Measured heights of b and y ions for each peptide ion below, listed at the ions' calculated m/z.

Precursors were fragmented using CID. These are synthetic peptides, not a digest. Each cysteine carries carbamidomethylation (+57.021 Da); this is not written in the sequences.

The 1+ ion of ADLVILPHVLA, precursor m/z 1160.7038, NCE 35
439.266:3.0 y4 | 512.308:4.0 b5 | 536.319:50.0 y5
625.392:8.0 b6 | 649.403:13.0 y6 | 762.487:6.0 y7
859.504:17.0 b8 | 861.556:2.0 y8 | 958.572:100.0 b9
974.640:26.0 y9 | 1071.656:74.0 b10

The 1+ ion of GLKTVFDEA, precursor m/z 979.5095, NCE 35
400.255:8.0 b4 | 481.193:20.0 y4 | 499.324:36.0 b5
580.261:2.0 y5 | 646.392:46.0 b6 | 681.309:13.0 y6
761.419:84.0 b7 | 809.404:36.0 y7 | 890.462:100.0 b8
922.488:1.0 y8

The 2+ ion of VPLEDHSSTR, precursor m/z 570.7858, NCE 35
197.128:2.0 b2 | 310.213:2.0 b3 | 363.199:3.0 y3
416.183:1.0 y7^2 | 439.255:4.0 b4 | 450.231:7.0 y4
472.725:13.0 y8^2 | 521.252:100.0 y9^2 | 554.282:11.0 b5
587.290:17.0 y5 | 691.341:4.0 b6 | 702.317:12.0 y6
778.373:2.0 b7 | 831.359:14.0 y7 | 944.443:15.0 y8
1041.496:2.0 y9

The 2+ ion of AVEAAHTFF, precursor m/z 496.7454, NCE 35
166.086:60.0 y1 | 171.113:23.0 b2 | 276.134:2.0 y4^2
300.155:10.0 b3 | 311.653:2.0 y5^2 | 313.155:8.0 y2
340.672:5.0 b7^2 | 347.171:2.0 y6^2 | 371.193:7.0 b4
411.693:20.0 y7^2 | 414.202:46.0 y3 | 442.230:5.0 b5
461.227:7.0 y8^2 | 551.261:9.0 y4 | 579.289:7.0 b6
622.298:15.0 y5 | 680.336:10.0 b7 | 693.336:27.0 y6
822.378:71.0 y7 | 827.405:100.0 b8

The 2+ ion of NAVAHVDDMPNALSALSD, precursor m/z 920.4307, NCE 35
334.161:5.4 y3 | 405.198:5.4 y4 | 492.230:16.1 y5
493.252:3.2 b5 | 525.737:1.1 b10^2 | 582.759:2.1 b11^2
592.320:6.5 b6 | 605.314:9.7 y6 | 618.277:22.6 b12^2
674.819:32.3 b13^2 | 676.351:6.5 y7 | 707.347:10.8 b7
718.335:18.3 b14^2 | 753.854:54.8 b15^2 | 778.357:5.4 y15^2
790.394:5.4 y8 | 810.396:100.0 b16^2 | 822.374:20.4 b8
827.891:8.6 y16^2 | 853.912:58.1 b17^2 | 863.409:7.5 y17^2
887.447:78.5 y9 | 953.415:85.0 b9 | 1018.487:12.9 y10
1050.467:5.4 b10 | 1133.514:3.2 y11 | 1164.510:32.3 b11
1235.547:31.2 b12 | 1248.541:3.2 y12 | 1347.610:2.1 y13
1348.631:62.4 b13 | 1435.663:21.5 b14 | 1484.669:3.2 y14
1506.701:15.1 b15 | 1555.706:3.2 y15

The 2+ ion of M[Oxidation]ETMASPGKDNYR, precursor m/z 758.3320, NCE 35
277.085:10.0 b2 | 338.182:2.0 y2 | 378.133:10.0 b3
425.214:2.0 y7^2 | 452.225:36.0 y3 | 468.730:5.0 y8^2
504.249:4.0 y9^2 | 509.173:3.0 b4 | 532.723:2.0 b10^2
567.252:16.0 y4 | 569.769:9.0 y10^2 | 580.211:8.0 b5
589.744:2.0 b11^2 | 620.293:49.0 y11^2 | 667.243:13.0 b6
671.276:1.0 b12^2 | 684.814:9.0 y12^2 | 695.347:21.0 y5
752.369:3.0 y6 | 849.421:100.0 y7 | 936.453:60.0 y8
949.412:1.0 b9 | 1007.490:37.0 y9 | 1064.439:18.0 b10
1138.531:12.0 y10 | 1178.482:1.0 b11 | 1239.579:9.0 y11
1341.545:2.0 b12

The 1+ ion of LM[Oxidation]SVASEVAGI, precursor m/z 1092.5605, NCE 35
348.159:2.0 b3 | 447.227:6.0 b4 | 488.271:13.0 y5
518.264:7.0 b5 | 575.304:5.0 y6 | 605.296:8.0 b6
734.339:54.0 b7 | 745.409:4.0 y8 | 832.441:5.0 y9
833.407:100.0 b8 | 904.444:6.0 b9 | 961.466:99.0 b10
979.477:5.0 y10

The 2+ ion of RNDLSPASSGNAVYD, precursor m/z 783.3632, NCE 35
271.151:2.0 b2 | 297.108:27.0 y2 | 377.696:2.0 b7^2
386.178:5.0 b3 | 396.177:3.0 y3 | 467.214:2.0 y4
499.262:18.0 b4 | 550.260:4.0 b11^2 | 581.257:6.0 y5
585.779:5.0 b12^2 | 586.294:78.0 b5 | 635.313:34.0 b13^2
638.278:7.0 y6 | 683.347:4.0 b6 | 716.844:100.0 b14^2
725.310:31.0 y7 | 754.384:32.0 b7 | 812.342:11.0 y8
841.416:15.0 b8 | 883.379:2.0 y9 | 928.448:15.0 b9
980.432:54.0 y10 | 985.470:5.0 b10 | 1067.464:13.0 y11
1099.513:7.0 b11 | 1170.550:22.0 b12 | 1180.548:2.0 y12
1269.618:60.0 b13